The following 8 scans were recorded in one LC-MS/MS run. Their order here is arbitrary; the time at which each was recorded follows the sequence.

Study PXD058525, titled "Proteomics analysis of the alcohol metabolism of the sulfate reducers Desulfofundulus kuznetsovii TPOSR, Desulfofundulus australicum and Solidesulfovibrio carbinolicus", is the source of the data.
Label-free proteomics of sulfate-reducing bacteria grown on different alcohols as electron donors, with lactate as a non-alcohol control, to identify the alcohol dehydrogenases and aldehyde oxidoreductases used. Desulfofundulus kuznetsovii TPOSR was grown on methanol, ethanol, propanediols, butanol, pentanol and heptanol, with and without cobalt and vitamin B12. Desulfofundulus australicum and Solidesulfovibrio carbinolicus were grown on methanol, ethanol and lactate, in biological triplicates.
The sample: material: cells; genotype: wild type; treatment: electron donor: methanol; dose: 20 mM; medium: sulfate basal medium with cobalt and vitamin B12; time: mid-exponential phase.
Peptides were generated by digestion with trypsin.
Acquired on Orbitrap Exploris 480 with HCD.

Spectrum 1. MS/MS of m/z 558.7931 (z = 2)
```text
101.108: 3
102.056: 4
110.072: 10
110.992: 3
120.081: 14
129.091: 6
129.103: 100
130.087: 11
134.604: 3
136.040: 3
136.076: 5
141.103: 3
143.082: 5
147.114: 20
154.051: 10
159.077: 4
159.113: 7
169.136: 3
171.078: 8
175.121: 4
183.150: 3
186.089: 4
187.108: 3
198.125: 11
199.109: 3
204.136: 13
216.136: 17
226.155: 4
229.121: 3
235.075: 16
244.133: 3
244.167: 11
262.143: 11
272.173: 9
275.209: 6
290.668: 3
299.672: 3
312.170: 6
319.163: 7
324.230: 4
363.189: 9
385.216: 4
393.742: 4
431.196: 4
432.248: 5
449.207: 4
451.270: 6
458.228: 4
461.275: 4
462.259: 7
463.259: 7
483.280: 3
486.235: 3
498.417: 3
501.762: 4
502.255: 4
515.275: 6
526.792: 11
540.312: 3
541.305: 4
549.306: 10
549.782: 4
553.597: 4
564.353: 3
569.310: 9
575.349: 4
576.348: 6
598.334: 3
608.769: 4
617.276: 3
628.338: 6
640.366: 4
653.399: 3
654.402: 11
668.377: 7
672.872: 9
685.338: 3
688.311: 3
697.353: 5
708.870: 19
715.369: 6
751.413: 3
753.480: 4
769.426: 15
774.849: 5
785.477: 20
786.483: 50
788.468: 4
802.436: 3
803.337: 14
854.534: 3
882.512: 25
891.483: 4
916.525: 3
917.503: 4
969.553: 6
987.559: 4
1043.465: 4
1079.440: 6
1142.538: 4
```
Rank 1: SM[+15.9949]LTVHIDGK
Certainty: 99%
Also possible: nothing close
Peak assignments: y(1) 147.114; y(2) 204.136; y(3) 319.163; y(4) 432.248; y(5) 569.310; y(6) 668.377; y(7) 769.426; y(7)++ 385.216; y(8) 882.512; y(9)++ 515.275; b(2) 235.075; b(4) 449.207; b(6) 685.338; y(1)-H2O 129.103; y(1)-NH3 130.087; y(2)-NH3 187.108; y(7)-H2O 751.413; y(9)-CH4SO++ 483.280; b(2)-CH4SO 171.078; b(4)-H2O 431.196; prec-CH4SO++ 526.792; prec-H2O++ 549.782; internal-LTVH 451.270; K immonium 101.108; H immonium 110.072
Likely co-fragmented peptide: DRVDMADFEHAKDK, charge 3, m/z 559.60; its peaks: y(2) 262.143; y(4) 461.275; b(4) 486.235; y(5) 598.334; b(5) 617.276; b(6) 688.311; b(7) 803.337
Elution time: 16.8 minutes

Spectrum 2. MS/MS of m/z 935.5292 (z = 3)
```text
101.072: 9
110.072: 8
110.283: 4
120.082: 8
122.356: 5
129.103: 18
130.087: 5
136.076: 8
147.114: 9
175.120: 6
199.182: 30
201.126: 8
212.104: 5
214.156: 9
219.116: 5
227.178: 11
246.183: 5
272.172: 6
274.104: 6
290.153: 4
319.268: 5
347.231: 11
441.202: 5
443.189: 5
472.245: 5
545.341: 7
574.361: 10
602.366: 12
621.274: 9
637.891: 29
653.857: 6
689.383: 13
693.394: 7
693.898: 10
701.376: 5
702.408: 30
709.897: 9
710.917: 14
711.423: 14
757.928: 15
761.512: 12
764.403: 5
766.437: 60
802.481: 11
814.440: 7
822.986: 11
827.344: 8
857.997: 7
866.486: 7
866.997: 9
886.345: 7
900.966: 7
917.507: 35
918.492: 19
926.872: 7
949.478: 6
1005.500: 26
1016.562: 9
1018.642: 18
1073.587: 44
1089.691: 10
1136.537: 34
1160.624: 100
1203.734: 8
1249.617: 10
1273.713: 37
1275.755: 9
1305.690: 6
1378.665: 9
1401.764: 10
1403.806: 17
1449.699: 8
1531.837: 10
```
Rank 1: IIGKVLHSAVANAEQISGVDIDNLTVK
Certainty: 99%
Also possible: nothing close
Peak assignments: y(1) 147.114; y(2) 246.183; y(3) 347.231; y(5) 574.361; y(6) 689.383; y(7) 802.481; y(8) 917.507; y(9) 1016.562; y(10) 1073.587; y(11) 1160.624; y(12) 1273.713; y(13) 1401.764; y(13)++ 701.376; b(2) 227.178; b(7) 761.512; b(10) 1018.642; b(11) 1089.691; b(11)++ 545.341; b(12) 1203.734; b(12)++ 602.366; b(13)++ 637.891; b(14) 1403.806; b(14)++ 702.408; b(15) 1531.837; b(15)++ 766.437; b(16)++ 822.986; b(17)++ 866.486; y(1)-H2O 129.103; y(1)-NH3 130.087; b(14)-H2O++ 693.394; b(14)-NH3++ 693.898; b(15)-NH3++ 757.928; b(17)-NH3++ 857.997; a(2) 199.182; internal-IS 201.126; internal-NAEQ 443.189; Q immonium 101.072; H immonium 110.072
Likely co-fragmented peptide: FAAMAEIMGENTAGLSTR, charge 2, m/z 935.45; its peaks: y(1) 175.120; b(2) 219.116; b(3) 290.153; b(6) 621.274; y(10) 1005.500; y(11) 1136.537; y(13) 1378.665; y(14) 1449.699
Elution time: 37.5 minutes

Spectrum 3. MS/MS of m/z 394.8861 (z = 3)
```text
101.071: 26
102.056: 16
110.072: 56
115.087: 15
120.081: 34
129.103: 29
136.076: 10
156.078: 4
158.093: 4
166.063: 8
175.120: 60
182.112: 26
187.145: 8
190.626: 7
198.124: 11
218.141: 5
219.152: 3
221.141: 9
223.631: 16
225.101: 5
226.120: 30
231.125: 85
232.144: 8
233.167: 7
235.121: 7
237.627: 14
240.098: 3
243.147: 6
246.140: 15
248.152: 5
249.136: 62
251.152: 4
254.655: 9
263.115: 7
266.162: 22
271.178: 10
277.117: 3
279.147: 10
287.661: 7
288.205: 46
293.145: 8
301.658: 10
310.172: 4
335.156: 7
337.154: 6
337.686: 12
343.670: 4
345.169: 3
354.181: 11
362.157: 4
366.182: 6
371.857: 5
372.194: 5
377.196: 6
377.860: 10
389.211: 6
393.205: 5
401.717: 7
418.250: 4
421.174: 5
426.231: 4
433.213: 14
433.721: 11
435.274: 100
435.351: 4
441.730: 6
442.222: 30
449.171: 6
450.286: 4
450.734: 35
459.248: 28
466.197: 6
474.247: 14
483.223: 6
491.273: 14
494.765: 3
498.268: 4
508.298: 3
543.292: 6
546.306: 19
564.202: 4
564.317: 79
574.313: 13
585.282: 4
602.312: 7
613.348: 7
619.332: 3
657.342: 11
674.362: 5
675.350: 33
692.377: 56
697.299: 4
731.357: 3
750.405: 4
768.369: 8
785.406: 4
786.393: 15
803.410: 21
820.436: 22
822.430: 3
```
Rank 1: KHPQQEFIR
Certainty: 99%
Also possible: nothing close
Peak assignments: y(1) 175.120; y(2) 288.205; y(3) 435.274; y(3)++ 218.141; y(4) 564.317; y(5) 692.377; y(6) 820.436; y(7)++ 459.248; b(2) 266.162; b(3)++ 182.112; b(4) 491.273; b(4)++ 246.140; b(5) 619.332; b(5)++ 310.172; y(1)-NH3 158.093; y(2)-NH3 271.178; y(3)-NH3 418.250; y(4)-H2O 546.306; y(5)-H2O 674.362; y(5)-NH3 675.350; y(5)-H2O++ 337.686; y(6)-NH3 803.410; y(6)-H2O++ 401.717; y(7)-NH3++ 450.734; b(2)-H2O 248.152; b(2)-NH3 249.136; b(4)-NH3 474.247; b(4)-NH3++ 237.627; b(5)-NH3 602.312; b(5)-NH3++ 301.658; b(6)-NH3 731.357; b(6)-NH3++ 366.182; prec-NH3+++ 389.211; internal-PQ-CO 198.124; internal-PQ 226.120; internal-HP 235.121; internal-PQQ 354.181; internal-PQQE 483.223; Q immonium 101.071; E immonium 102.056; H immonium 110.072; F immonium 120.081
Likely co-fragmented peptide: SHHLLHTHYFKR, charge 4, m/z 394.71; its peaks: b(2) 225.101; b(3) 362.157; y(3) 450.286; y(4) 613.348; y(5) 750.405
Elution time: 11.1 minutes

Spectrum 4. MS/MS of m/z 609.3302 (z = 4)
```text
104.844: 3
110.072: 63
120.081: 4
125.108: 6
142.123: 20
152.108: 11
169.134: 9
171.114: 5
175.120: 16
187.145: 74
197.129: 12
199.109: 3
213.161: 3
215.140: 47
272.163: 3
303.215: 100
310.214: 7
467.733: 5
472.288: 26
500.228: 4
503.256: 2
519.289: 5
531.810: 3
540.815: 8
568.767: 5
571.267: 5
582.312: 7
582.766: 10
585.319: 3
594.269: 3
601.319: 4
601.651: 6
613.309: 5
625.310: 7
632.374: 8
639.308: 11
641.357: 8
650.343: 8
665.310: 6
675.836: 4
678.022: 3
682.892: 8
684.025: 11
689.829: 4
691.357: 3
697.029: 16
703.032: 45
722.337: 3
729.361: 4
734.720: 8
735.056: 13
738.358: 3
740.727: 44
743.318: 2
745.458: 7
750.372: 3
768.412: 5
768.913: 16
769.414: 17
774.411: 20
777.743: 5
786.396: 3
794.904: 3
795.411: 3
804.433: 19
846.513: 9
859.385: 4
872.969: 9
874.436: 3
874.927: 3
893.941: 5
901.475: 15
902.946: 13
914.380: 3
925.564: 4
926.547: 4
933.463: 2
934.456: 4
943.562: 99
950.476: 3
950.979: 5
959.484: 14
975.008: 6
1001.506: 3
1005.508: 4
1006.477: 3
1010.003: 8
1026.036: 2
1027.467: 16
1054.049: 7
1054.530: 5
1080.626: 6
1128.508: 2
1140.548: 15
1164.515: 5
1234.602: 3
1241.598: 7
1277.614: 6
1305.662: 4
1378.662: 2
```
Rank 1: LTIGTFGHAGDGNLHPTILTDKR
Certainty: 99%
Also possible: nothing close
Peak assignments: y(1) 175.120; y(2) 303.215; y(4) 519.289; y(5) 632.374; y(6) 745.458; y(7) 846.513; y(8) 943.562; y(8)++ 472.288; y(9) 1080.626; y(9)++ 540.815; y(12)++ 682.892; y(14)++ 768.913; y(15)++ 804.433; y(16)++ 872.969; y(16)+++ 582.312; y(17)++ 901.475; y(17)+++ 601.319; y(18)++ 975.008; y(18)+++ 650.343; y(19)+++ 684.025; y(20)++ 1054.049; y(20)+++ 703.032; y(21)+++ 740.727; y(22)+++ 774.411; b(2) 215.140; b(13) 1241.598; b(16)++ 794.904; b(18)+++ 601.651; y(8)-H2O 925.564; y(8)-NH3 926.547; y(9)-H2O++ 531.810; b(2)-H2O 197.129; b(3)-H2O 310.214; b(16)-NH3++ 786.396; a(2) 187.145; internal-IG 171.114; internal-PT 199.109; internal-TIG 272.163; internal-PTILTD 641.357; H immonium 110.072; F immonium 120.081; y(14)++ isotope 769.414; b(16)++ isotope 795.411
Elution time: 26.3 minutes

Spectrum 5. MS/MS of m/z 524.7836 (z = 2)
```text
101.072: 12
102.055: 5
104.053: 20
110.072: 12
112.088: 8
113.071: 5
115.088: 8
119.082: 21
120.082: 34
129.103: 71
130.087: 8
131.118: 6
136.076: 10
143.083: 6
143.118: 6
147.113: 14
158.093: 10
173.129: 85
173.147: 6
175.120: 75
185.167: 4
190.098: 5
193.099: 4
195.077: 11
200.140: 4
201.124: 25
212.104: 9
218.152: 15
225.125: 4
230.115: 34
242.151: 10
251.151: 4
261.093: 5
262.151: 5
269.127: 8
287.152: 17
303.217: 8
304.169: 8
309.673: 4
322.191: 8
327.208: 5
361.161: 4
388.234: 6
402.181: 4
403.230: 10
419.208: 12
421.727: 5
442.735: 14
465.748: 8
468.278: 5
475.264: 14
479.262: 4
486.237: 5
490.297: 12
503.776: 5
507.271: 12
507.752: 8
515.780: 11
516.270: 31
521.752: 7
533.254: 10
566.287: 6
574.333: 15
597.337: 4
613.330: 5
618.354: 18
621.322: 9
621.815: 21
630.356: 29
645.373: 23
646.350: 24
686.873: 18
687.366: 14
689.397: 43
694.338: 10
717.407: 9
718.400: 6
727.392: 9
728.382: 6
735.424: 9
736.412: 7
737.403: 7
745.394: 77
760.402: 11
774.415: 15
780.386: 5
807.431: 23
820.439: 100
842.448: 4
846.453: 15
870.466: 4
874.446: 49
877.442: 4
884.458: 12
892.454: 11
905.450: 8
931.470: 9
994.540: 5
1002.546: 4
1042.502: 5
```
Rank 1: FRDNLVER
Certainty: 90%
Also possible: nothing close
Peak assignments: y(1) 175.120; y(3) 403.230; y(5) 630.356; b(3) 419.208; b(4) 533.254; b(6) 745.394; b(7) 874.446; y(1)-NH3 158.093; y(5)-NH3 613.330; y(7)-NH3 884.458; y(7)-NH3++ 442.735; b(2)-NH3 287.152; b(3)-NH3 402.181; b(6)-H2O 727.392; b(6)-NH3 728.382; a(6) 717.407; a(7) 846.453; prec-H2O++ 515.780; prec-NH3++ 516.270; E immonium 102.055; R-NH3 immonium 112.088; F immonium 120.082
Elution time: 15.3 minutes

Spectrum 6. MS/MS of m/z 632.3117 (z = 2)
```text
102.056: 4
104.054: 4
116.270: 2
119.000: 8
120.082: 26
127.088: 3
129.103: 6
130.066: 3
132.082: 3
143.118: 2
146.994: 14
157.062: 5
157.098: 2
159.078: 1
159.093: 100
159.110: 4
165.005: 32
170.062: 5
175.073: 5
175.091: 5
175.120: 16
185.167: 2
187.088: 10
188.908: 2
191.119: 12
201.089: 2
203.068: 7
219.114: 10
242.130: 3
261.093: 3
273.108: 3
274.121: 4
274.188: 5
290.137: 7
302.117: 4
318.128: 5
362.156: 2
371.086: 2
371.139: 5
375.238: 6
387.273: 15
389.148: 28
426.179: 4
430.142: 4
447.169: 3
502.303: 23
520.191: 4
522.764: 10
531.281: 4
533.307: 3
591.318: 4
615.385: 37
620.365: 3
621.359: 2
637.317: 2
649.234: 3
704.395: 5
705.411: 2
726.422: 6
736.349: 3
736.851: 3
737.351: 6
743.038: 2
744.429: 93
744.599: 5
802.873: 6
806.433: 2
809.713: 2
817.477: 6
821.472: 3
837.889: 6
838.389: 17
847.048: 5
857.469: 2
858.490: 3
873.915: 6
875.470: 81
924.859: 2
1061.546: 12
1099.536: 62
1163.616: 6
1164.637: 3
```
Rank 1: SDWMEIDLVR
Certainty: 99%
Also possible: nothing close
Peak assignments: y(1) 175.120; y(2) 274.188; y(3) 387.273; y(4) 502.303; y(5) 615.385; y(6) 744.429; y(7) 875.470; y(8) 1061.546; y(8)++ 531.281; b(2) 203.068; b(3) 389.148; b(4) 520.191; b(5) 649.234; y(6)-H2O 726.422; y(7)-H2O 857.469; y(8)-NH3++ 522.764; b(3)-H2O 371.139; a(2) 175.073; internal-ME 261.093; internal-DW-CO 274.121; internal-DW 302.117; internal-WM 318.128; internal-WME 447.169; E immonium 102.056; M immonium 104.054; W immonium 159.093
Elution time: 38.2 minutes

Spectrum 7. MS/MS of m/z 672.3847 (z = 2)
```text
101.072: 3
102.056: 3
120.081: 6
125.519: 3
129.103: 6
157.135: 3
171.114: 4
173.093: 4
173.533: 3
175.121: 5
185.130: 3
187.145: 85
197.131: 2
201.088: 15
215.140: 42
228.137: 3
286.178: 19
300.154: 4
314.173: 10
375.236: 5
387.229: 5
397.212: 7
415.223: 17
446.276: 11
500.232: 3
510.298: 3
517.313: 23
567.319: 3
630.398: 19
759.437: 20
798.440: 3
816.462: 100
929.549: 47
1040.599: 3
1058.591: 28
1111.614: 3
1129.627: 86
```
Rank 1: TIAELGEIAASLR
Certainty: 99%
Also possible: nothing close
Peak assignments: y(1) 175.121; y(3) 375.236; y(4) 446.276; y(5) 517.313; y(6) 630.398; y(7) 759.437; y(8) 816.462; y(9) 929.549; y(10) 1058.591; y(11) 1129.627; b(2) 215.140; b(3) 286.178; b(4) 415.223; y(11)-H2O 1111.614; b(2)-H2O 197.131; b(4)-H2O 397.212; b(5)-H2O 510.298; b(6)-H2O 567.319; a(2) 187.145; a(4) 387.229; internal-IA-CO 157.135; internal-LG 171.114; internal-AE-CO 173.093; internal-IA 185.130; internal-AE 201.088; internal-IAE 314.173; E immonium 102.056
Elution time: 40.0 minutes

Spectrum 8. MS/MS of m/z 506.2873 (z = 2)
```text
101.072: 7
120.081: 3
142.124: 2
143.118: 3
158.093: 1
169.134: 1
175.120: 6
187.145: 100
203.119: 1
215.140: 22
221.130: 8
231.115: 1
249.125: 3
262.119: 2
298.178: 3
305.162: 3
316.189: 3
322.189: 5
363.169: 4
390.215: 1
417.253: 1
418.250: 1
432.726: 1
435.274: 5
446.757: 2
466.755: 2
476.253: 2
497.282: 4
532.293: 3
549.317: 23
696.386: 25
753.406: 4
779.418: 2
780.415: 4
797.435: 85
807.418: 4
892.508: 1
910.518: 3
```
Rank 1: TLTFNIFR
Certainty: 99%
Also possible: nothing close
Peak assignments: y(1) 175.120; y(2) 322.189; y(3) 435.274; y(4) 549.317; y(5) 696.386; y(6) 797.435; y(7) 910.518; b(2) 215.140; b(3) 316.189; y(1)-NH3 158.093; y(2)-NH3 305.162; y(3)-NH3 418.250; y(4)-NH3 532.293; y(6)-H2O 779.418; y(6)-NH3 780.415; y(6)-H2O++ 390.215; y(7)-H2O 892.508; y(7)-H2O++ 446.757; b(3)-H2O 298.178; a(2) 187.145; prec-H2O++ 497.282; internal-TF-CO 221.130; internal-TF-H2O 231.115; internal-TF 249.125; internal-FN 262.119; internal-TFN 363.169; internal-LTFN 476.253; F immonium 120.081
Elution time: 37.5 minutes